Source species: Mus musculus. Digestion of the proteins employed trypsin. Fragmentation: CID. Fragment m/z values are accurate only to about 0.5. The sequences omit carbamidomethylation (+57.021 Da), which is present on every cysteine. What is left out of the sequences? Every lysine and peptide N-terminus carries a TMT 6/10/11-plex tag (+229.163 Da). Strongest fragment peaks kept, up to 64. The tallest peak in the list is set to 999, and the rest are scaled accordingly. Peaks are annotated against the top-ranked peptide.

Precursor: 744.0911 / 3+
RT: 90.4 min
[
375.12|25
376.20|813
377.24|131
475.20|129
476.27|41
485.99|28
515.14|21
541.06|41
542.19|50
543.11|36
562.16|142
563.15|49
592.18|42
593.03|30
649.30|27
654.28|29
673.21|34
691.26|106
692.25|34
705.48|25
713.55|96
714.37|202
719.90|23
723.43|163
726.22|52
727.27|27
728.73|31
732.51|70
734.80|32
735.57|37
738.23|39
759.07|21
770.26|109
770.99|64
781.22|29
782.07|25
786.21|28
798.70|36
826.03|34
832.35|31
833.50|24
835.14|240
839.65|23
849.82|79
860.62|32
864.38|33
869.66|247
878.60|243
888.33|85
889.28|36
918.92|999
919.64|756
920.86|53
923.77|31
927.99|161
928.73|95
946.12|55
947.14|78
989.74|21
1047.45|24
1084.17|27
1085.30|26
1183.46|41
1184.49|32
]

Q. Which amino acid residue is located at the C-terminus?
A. K = lysine.

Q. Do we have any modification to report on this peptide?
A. Negative.

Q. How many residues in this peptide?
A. Its length is 16 residues.

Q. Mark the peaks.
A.
376.20  y1+
475.20  y2+
562.16  y3+
691.26  y4+
1047.45  y7+
888.33  b6+
1183.46  b9+
592.18  b9++
649.30  b10++
714.37  b11++
770.26  b12++
835.14  b13++
878.60  b14++
927.99  b15++
918.92  b15-H2O++
377.24  y1+ isotope
476.27  y2+ isotope
563.15  y3+ isotope
692.25  y4+ isotope
889.28  b6+ isotope
1184.49  b9+ isotope

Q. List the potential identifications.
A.
1. LLSSEEPVVNELESVK (99%)

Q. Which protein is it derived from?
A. Sine oculis-binding protein homolog (Sobp, Q0P5V2), residues 748 to 763.